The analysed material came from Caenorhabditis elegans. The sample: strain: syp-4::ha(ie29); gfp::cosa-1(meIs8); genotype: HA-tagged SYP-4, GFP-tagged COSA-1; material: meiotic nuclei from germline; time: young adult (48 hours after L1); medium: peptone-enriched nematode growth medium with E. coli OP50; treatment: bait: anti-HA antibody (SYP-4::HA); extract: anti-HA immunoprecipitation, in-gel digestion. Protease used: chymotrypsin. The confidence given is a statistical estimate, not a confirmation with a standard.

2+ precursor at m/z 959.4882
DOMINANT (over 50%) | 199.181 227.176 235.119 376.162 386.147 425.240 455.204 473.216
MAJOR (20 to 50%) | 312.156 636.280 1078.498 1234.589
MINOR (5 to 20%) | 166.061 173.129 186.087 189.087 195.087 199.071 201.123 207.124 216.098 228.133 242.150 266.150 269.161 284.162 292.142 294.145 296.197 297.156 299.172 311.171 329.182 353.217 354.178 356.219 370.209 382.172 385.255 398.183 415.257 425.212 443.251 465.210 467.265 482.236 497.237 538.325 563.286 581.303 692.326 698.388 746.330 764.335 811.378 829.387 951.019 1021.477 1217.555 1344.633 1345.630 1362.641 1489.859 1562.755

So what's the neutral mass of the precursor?
Mass (neutral) 1916.962 Da, computed as (m/z − 1.00728) × 2.

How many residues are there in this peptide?
18 residues long.

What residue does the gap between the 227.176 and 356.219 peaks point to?
Taking the difference yields 129.043, in agreement with glutamate (E), residue mass 129.043.

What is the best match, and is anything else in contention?
LIESIQGVGGTVQYPHGY
Confidence: confident, 99%
Alternative assignments: nothing close

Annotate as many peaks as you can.
y3: 376.162
y4: 473.216
y5: 636.280
y6: 764.335
y9: 1021.477
y10: 1078.498
y12: 1234.589
y13: 1362.641
y15: 1562.755
b2: 227.176
b3: 356.219
b4: 443.251
y4-H2O: 455.204
y12-NH3: 1217.555
y13-H2O: 1344.633
y13-NH3: 1345.630
b4-H2O: 425.240
b5-H2O: 538.325
a2: 199.181
a4: 415.257
int SI-CO: 173.129
int QG: 186.087
int HG: 195.087
int SI: 201.123
int PH-CO: 207.124
int GGT: 216.098
int VQ: 228.133
int PH: 235.119
int IQ: 242.150
int PHG: 292.142
int IQG: 299.172
int SIQ-H2O: 311.171
int SIQ: 329.182
int YPH: 398.183

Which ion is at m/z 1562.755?
That peak, m/z 1562.755, is y15: the last 15 residues (SIQGVGGTVQYPHGY), charge 1+.